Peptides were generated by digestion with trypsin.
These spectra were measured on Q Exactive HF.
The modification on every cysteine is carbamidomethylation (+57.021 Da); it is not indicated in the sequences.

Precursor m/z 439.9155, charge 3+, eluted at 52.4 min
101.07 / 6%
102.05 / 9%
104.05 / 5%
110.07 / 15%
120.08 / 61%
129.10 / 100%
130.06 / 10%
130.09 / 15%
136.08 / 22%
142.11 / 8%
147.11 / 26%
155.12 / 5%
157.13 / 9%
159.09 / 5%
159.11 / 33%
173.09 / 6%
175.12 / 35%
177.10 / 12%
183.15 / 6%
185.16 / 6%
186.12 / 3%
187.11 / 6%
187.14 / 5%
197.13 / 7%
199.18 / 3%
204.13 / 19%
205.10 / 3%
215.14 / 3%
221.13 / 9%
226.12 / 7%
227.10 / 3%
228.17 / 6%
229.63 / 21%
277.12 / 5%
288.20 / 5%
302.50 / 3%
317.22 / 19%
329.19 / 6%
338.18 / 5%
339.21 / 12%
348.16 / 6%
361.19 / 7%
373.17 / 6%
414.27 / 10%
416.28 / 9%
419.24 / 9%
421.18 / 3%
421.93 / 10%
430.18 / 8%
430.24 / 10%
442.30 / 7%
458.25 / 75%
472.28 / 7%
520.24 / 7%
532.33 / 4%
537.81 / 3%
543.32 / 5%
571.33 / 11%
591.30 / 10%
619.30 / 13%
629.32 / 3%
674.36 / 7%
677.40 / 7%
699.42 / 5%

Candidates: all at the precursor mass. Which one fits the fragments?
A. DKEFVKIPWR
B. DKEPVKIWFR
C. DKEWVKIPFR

Choose A, DKEFVKIPWR.

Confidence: almost certain, 98%
Fragment ions: 102.05 immonium E; 120.08 immonium F; 159.09 immonium W; 175.12 y1+; 226.12 b2-H2O+; 227.10 b2-NH3+; 229.63 y3++; 361.19 y2+; 373.17 b3+; 458.25 y3+; 520.24 b4+; 537.81 y8++; 571.33 y4+; 619.30 b5+; 699.42 y5+